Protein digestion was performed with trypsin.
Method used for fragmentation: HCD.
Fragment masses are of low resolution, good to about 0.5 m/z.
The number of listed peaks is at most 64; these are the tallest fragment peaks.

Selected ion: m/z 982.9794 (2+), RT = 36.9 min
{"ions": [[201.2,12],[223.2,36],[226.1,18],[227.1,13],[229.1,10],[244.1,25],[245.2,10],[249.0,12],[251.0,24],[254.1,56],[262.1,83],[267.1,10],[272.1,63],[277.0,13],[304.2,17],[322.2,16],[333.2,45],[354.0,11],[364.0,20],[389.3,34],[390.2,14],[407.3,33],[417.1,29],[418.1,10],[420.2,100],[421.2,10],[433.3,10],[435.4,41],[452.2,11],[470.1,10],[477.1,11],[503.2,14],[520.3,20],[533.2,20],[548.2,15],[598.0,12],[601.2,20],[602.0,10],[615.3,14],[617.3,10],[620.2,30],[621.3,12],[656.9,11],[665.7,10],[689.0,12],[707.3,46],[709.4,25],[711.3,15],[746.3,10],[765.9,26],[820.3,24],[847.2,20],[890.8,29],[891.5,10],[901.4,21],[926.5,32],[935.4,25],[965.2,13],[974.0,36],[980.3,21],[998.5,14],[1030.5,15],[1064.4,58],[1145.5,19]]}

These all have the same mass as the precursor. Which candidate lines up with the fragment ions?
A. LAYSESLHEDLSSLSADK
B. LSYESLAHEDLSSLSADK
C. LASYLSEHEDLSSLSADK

It's C: LASYLSEHEDLSSLSADK. Looking at matched b and y ions, we get 17 for A, 16 for B and 22 for C.

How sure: 0.99
Fragment matches: 262.1 [y2], 333.2 [y3], 420.2 [y4], 533.2 [y5], 620.2 [y6], 707.3 [y7], 820.3 [y8], 935.4 [y9], 1064.4 [y10], 601.2 [y11 2+], 709.4 [y13 2+], 765.9 [y14 2+], 890.8 [y16 2+], 926.5 [y17 2+], 272.1 [b3], 548.2 [b5], 901.4 [b8], 1030.5 [b9], 1145.5 [b10], 254.1 [b3-H2O], 417.1 [b4-H2O], 617.3 [b6-H2O], 746.3 [b7-H2O], 520.3 [a5], 244.1 [a3 or y2-H2O], 974.0 [precursor-H2O 2+], 418.1 [b4-H2O isotope], 421.2 [y4 isotope], 621.3 [y6 isotope]